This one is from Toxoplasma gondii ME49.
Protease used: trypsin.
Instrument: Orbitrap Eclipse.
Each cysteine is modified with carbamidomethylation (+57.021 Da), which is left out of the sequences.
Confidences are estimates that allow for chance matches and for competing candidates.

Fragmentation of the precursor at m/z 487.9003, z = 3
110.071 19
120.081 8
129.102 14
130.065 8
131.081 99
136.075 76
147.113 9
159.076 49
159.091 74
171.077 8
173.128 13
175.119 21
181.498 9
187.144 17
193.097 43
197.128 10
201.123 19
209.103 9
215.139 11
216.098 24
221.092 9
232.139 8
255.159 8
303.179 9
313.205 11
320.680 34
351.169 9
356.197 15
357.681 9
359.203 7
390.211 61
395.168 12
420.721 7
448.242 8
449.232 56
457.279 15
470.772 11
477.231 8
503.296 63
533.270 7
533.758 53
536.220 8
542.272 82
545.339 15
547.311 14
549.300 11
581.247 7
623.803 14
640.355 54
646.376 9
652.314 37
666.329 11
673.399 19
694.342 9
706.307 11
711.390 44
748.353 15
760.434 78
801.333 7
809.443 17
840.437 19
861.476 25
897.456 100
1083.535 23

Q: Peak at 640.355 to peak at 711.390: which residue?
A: The observed gap, 71.035, agrees with the residue mass of alanine (A), 71.037.

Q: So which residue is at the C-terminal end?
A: That is arginine (R).

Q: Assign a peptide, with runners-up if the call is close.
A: SAGYWGEAHISAGR
Probability correct: 0.99

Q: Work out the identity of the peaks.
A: y1+ 175.12, y2+ 232.14, y3+ 303.18, y4+ 390.21, y5+ 503.30, y6+ 640.36, y6++ 320.68, y7+ 711.39, y7++ 356.20, y8+ 840.44, y8++ 420.72, y9+ 897.46, y9++ 449.23, y10+ 1083.54, y10++ 542.27, y11++ 623.80, y12++ 652.31, b2+ 159.08, b3+ 216.10, y10-H2O++ 533.27, y10-NH3++ 533.76, a2+ 131.08, internal IS-CO 173.13, internal GY-CO 193.10, internal IS 201.12, internal AH 209.10, internal GY 221.09, internal GEAH 395.17, immonium H 110.07, immonium Y 136.08, immonium W 159.09

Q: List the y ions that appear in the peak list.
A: y1, y2, y3, y4, y5, y6, y7, y8, y9, y10, y11 and y12.

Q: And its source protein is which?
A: C3H1-type domain-containing protein (TGME49_212220, A0A125YVV8), residues 278 to 291.